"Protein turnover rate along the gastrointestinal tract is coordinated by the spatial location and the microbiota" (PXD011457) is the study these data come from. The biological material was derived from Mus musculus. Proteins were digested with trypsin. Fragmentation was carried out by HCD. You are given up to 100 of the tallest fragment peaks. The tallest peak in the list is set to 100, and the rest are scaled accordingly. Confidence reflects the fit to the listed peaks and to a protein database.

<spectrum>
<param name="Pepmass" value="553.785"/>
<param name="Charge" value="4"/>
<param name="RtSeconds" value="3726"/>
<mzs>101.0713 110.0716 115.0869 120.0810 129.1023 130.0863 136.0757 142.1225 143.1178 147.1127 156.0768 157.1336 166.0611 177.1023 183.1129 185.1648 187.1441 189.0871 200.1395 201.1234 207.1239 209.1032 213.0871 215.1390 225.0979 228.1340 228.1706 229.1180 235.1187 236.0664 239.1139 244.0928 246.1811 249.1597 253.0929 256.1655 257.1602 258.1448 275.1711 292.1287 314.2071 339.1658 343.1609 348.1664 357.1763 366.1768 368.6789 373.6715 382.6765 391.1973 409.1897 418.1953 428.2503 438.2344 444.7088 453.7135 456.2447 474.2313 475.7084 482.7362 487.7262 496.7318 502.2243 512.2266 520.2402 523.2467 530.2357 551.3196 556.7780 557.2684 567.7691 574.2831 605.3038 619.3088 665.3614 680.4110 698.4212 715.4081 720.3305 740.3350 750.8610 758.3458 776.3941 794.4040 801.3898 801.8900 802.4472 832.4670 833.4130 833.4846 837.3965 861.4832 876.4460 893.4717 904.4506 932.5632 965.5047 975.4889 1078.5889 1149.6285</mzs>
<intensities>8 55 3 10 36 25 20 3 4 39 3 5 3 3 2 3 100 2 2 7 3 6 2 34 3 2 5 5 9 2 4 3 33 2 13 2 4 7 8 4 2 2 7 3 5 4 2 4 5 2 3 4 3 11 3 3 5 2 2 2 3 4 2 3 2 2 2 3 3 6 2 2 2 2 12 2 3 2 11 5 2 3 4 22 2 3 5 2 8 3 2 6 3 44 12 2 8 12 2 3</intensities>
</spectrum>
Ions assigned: 147.1127: y1 +K, 246.1811: y2 +V, 715.4081: y6, 802.4472: y7 +S, 965.5047: y8 +Y, 1078.5889: y9 +I, 1149.6285: y10 +A, 229.1180: b2 +ID, 366.1768: b3 +H, 758.3458: b7, 496.7318: b9^2+ +PH, 567.7691: b11^2+ +AA, 129.1023: y1-H2O, 130.0863: y1-NH3, 228.1706: y2-H2O, 348.1664: b3-H2O, 740.3350: b7-H2O, 487.7262: b9-H2O^2+, 523.2467: b10-H2O^2+, 201.1234: a2, 256.1655: internal-AAI, 292.1287: internal-GFS, 110.0716: imm. H, 120.0810: imm. F, 136.0757: imm. Y
Peptide: IDHTGFSPHAAIYSTRPDVK [0.99]
Formula: C99H150N28O30
Explained intensity: 37%
Bonds covered: 11 of 19
From protein: Gamma-adducin (Add3, Q9QYB5)
Residues: 208-227